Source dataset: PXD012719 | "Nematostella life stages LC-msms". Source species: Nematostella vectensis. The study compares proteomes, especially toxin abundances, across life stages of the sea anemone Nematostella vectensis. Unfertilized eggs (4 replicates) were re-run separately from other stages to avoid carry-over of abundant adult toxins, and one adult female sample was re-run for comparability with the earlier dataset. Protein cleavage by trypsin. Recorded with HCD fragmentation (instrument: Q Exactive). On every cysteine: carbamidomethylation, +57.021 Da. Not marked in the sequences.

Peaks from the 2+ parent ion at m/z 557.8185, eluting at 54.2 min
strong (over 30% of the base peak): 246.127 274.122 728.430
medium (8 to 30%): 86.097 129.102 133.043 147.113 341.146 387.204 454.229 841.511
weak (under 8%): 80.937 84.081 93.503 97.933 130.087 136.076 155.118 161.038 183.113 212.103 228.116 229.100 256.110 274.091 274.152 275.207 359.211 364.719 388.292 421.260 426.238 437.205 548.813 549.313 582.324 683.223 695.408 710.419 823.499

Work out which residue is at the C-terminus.
Lysine, written K.

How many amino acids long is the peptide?
Its length is 9 residues.

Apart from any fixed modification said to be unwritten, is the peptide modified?
Negative.

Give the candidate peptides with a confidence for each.
CIIPNELKK
Match probability: 99%

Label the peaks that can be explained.
84.081 = immonium K-NH3 | 86.097 = immonium L/I | 129.102 = y1-H2O | 130.087 = y1-NH3 | 133.043 = a1 | 147.113 = y1 | 212.103 = int. PN | 246.127 = a2 | 256.110 = b2-H2O | 274.122 = b2 | 275.207 = y2 | 341.146 = int. PNE | 359.211 = a3 | 364.719 = y6++ | 387.204 = b3 | 388.292 = y3 | 421.260 = y7++ | 454.229 = int. IPNE | 548.813 = parent-H2O++ | 582.324 = int. PNELK | 710.419 = y6-H2O | 728.430 = y6 | 823.499 = y7-H2O | 841.511 = y7

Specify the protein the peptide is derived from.
Myosin motor domain-containing protein (NEMVEDRAFT_v1g4553, A7RUF9), residues 141 to 149.

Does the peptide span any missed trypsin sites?
The count is 1, after K8.